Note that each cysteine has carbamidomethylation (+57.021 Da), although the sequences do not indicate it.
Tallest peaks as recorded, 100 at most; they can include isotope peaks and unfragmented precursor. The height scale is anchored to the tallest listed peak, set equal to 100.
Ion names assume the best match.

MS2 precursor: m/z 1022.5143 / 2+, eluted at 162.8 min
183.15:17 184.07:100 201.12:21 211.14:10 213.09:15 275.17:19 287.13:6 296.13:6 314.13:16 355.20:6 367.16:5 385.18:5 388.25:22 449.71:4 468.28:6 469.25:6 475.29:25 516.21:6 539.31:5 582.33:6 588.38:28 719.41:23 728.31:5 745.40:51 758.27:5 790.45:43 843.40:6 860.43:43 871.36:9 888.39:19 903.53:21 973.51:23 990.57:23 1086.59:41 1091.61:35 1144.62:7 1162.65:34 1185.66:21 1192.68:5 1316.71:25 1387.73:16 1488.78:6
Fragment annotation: y5 (745.40), y6 (860.43), y8 (1086.59), y10 (1316.71), y7 (973.51), y9 (1185.66), a2 (201.12), y11 (1387.73), internal-PDT (314.13), y3 (469.25), y6-NH3 (843.40), internal-PDTAM (516.21), y12 (1488.78), y4 (582.33), b7 (728.31)
Plausible peptides: {"DLDPDTAMVLIN[Deamidated]YIFFR": "near certain, 99%"}
Molecular formula: C95H142N20O28S
Matched intensity: 37%
Cleavages seen: 10 of 16
From protein: Alpha-1-antitrypsin homolog (LOC106608112, A0A1S3SAE4)
Location: 207-223
Species: Salmo salar
Precursor neutral mass: 2043.014 Da

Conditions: Organism(s): Salmo salar. Sample details: material: blood plasma. Protein cleavage by trypsin. Instrument used: Q Exactive.